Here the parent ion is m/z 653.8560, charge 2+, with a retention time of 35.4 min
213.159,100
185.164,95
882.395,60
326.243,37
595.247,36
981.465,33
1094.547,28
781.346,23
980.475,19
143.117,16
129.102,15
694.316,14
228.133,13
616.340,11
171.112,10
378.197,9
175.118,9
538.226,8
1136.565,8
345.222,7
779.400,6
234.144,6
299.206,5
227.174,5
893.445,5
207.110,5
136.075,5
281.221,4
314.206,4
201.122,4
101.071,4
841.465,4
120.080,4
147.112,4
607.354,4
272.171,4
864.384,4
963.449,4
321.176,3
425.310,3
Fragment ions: 147.11 -> y1 | 234.14 -> y2 | 321.18 -> y3 | 378.20 -> y4 | 538.23 -> y5 | 595.25 -> y6 | 694.32 -> y7 | 781.35 -> y8 | 882.40 -> y9 | 981.47 -> y10 | 1094.55 -> y11 | 213.16 -> b2 | 326.24 -> b3 | 425.31 -> b4 | 129.10 -> y1-H2O | 864.38 -> y9-H2O | 963.45 -> y10-H2O | 185.16 -> a2 | 201.12 -> int. VT | 227.17 -> int. IL | 314.21 -> int. LVT
Possible identities: {"VILVTSVGC[Carbamidomethyl]GSSK": "99%"}
Calculated monoisotopic mass: 1305.6962 Da; Share of listed intensity explained: 78%; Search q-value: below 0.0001; Source protein: NAD(P)-binding domain-containing protein (PHATRDRAFT_26382, B7FVE3); Protein positions: 147-159; Taxon: Phaeodactylum tricornutum; Measured neutral mass: 1305.697 Da

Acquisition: Sample origin: Phaeodactylum tricornutum. Recorded for this sample: material: cells. Proteolytic enzyme: trypsin. The instrument in this experiment was Q Exactive Plus.